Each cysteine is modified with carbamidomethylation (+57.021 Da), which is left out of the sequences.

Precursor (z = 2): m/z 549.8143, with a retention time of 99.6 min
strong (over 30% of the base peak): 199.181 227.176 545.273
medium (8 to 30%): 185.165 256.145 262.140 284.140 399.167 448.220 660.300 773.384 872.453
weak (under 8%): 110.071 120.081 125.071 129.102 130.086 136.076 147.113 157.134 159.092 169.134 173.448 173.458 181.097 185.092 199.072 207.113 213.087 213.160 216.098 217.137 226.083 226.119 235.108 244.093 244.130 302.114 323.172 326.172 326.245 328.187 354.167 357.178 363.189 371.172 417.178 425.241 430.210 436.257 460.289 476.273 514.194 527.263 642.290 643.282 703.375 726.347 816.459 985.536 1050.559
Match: LLVIDPWDK [99%]
Chemical formula: C53H83N11O14 | Calculated monoisotopic mass: 1097.6121 Da | Bonds covered: 8 of 8 | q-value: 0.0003 | Protein match: Ribosome-recycling factor (frr, Q8R5Z9) | Taxon: Fusobacterium nucleatum
Peak assignments: 129.102: y1-H2O | 130.086: y1-NH3 | 147.113: y1 | 159.092: imm(W) | 185.092: int DP-CO | 185.165: int LV-CO | 199.181: a2 | 213.087: int DP | 213.160: int LV | 227.176: b2 | 244.130: y2-H2O | 256.145: int PW-CO | 262.140: y2 | 284.140: int PW | 302.114: int WD | 326.172: int IDP | 326.245: b3 | 328.187: int VID | 399.167: int DPW | 425.241: int VIDP | 430.210: y3-H2O | 448.220: y3 | 514.194: int DPWD | 527.263: y4-H2O | 545.273: y4 | 642.290: y5-H2O | 660.300: y5 | 773.384: y6 | 872.453: y7 | 985.536: y8

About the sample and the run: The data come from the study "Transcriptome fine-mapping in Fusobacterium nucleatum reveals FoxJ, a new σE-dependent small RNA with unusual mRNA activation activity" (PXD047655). Taxon: Fusobacterium nucleatum subsp. nucleatum ATCC 23726. Sample conditions: strain: ATCC 23726; material: cells; genome: NZ_CP028109.1. Proteins were subjected to digestion with trypsin. Recorded with HCD fragmentation (instrument: Orbitrap Fusion).